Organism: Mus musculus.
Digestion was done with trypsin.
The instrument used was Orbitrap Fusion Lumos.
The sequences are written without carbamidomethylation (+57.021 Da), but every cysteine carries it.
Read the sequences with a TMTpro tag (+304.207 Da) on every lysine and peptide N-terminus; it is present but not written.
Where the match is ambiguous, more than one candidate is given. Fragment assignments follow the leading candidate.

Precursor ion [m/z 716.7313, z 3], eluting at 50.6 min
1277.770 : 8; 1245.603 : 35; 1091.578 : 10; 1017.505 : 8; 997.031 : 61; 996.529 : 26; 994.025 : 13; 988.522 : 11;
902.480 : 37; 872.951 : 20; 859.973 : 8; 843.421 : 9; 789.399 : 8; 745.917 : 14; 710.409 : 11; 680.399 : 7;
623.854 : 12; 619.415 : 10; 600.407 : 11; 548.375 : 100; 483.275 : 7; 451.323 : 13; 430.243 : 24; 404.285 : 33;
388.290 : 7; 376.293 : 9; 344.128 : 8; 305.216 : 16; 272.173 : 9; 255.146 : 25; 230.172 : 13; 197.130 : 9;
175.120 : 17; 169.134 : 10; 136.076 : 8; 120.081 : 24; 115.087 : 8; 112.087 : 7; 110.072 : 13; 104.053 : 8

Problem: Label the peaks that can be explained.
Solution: 175.120 y1 +R; 272.173 y2 +P; 430.243 y4 +AS; 789.399 y7 +MVE; 902.480 y8 +L; 1017.505 y9 +D; 1245.603 y11 +PM; 872.951 y15(2+); 404.285 b1 +V; 600.407 b3 +PV; 623.854 b8(2+); 680.399 b9(2+) +L; 745.917 b10(2+) +M; 859.973 b12(2+) +VE; 255.146 y2-17; 376.293 a1; 169.134 int PV-28; 197.130 int PV; 344.128 int PMD; 104.053 immonium M; 112.087 immonium R-17; 120.081 immonium F; 305.216 intact tag

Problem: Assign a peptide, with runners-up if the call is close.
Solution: VPVFRPMDLMVEASPR
P(correct): 99%
Lower-ranked matches: none

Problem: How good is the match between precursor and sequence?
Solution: theoretical_mz=716.7258; error=+7.7 ppm.

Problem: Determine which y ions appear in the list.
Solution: y1, y2, y4, y7, y8, y9, y11 and y15.

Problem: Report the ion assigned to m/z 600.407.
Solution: At m/z 600.407: b3, corresponding to the first 3 residues (VPV), charge 1+.

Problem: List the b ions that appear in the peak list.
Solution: b1, b3, b8, b9, b10 and b12.